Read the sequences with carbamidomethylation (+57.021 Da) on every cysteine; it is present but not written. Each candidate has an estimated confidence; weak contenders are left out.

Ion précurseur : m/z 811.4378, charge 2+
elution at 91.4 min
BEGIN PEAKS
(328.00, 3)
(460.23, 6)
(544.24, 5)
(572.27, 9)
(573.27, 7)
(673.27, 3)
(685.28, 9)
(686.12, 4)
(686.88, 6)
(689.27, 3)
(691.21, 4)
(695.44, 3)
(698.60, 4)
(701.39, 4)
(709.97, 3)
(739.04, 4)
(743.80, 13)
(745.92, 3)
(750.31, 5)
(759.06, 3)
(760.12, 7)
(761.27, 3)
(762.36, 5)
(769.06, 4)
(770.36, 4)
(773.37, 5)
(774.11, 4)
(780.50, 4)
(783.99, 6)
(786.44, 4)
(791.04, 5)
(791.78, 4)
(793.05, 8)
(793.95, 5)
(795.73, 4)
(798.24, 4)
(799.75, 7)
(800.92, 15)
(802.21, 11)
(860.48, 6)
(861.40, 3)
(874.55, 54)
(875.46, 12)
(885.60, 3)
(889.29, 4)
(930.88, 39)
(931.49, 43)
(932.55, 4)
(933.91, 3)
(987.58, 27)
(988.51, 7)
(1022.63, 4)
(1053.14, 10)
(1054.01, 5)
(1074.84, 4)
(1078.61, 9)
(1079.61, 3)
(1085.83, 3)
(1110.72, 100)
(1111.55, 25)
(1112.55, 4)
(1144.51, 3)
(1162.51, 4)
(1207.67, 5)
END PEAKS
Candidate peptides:
- EADVEFASSLISLLK (very strong)
PTMs: none
Chemical formula: C73H120N16O25
Monoisotopic mass: 1620.8611 Da
Backbone bonds with an ion: 6 of 14
Observed mass: 1620.861 Da
Matched peaks:
y9+: 931.49
parent-H2O++: 802.21
y10+: 1078.61
y8+: 860.48
y4+: 460.23
b5+: 544.24
b7+: 762.36
y7+: 773.37
y11+: 1207.67
y9+ isotope: 932.55
b6+: 691.21
b11+: 1162.51
y10+ isotope: 1079.61
b11-H2O+: 1144.51
b6-H2O+: 673.27
y8+ isotope: 861.40

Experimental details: Proteins were subjected to digestion with trypsin. Fragmentation mode: CID. Fragments were measured at unit resolution, so match them within 0.5 m/z.